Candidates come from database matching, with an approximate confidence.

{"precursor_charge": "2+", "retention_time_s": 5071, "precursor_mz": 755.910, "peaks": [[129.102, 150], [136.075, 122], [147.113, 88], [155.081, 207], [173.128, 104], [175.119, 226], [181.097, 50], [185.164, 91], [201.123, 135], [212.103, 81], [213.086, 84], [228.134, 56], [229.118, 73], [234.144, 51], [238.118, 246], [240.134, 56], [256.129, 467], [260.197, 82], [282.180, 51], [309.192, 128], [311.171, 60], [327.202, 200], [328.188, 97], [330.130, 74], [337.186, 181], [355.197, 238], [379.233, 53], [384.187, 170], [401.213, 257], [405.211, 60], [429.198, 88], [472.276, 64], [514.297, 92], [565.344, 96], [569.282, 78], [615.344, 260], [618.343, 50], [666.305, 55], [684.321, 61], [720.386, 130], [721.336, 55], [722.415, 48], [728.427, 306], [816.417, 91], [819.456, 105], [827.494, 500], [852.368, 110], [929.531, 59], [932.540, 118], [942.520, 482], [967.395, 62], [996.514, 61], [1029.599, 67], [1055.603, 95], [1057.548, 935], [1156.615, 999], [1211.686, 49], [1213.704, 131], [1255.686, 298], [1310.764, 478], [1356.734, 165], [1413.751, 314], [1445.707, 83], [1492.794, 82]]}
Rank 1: PGTVVDDVITLPER
Match confidence: secure
Modified residues: none | Elemental formula: C66H111N17O23 | Theoretical neutral mass: 1509.8039 Da | Cleavages seen: 12 of 13 | Order not fixed by the main ion series: P12-E13
Peak annotations:
175.119  y1
401.213  y3
514.297  y4
615.344  y5
728.427  y6
827.494  y7
942.520  y8
1057.548  y9
1156.615  y10
1255.686  y11
1356.734  y12
1413.751  y13
155.081  b2
256.129  b3
355.197  b4
684.321  b7
384.187  y3-NH3
238.118  b3-H2O
337.186  b4-H2O
666.305  b7-H2O
228.134  a3
327.202  a4
173.128  int TV-CO
201.123  int TV
328.188  int DVI
330.130  int VDD
429.198  int VVDD

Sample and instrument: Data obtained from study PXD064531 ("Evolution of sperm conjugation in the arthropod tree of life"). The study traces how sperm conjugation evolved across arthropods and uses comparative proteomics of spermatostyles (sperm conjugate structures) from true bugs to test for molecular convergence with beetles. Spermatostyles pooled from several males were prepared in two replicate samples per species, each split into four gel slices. Conditions of this sample: organism: Cuerna striata; material: spermatostyles (pooled from several males); extract: SDS-PAGE gel slice, in-gel tryptic digest; fraction: gel slice 2. Proteolysis: trypsin. The instrument used was Orbitrap Fusion Lumos.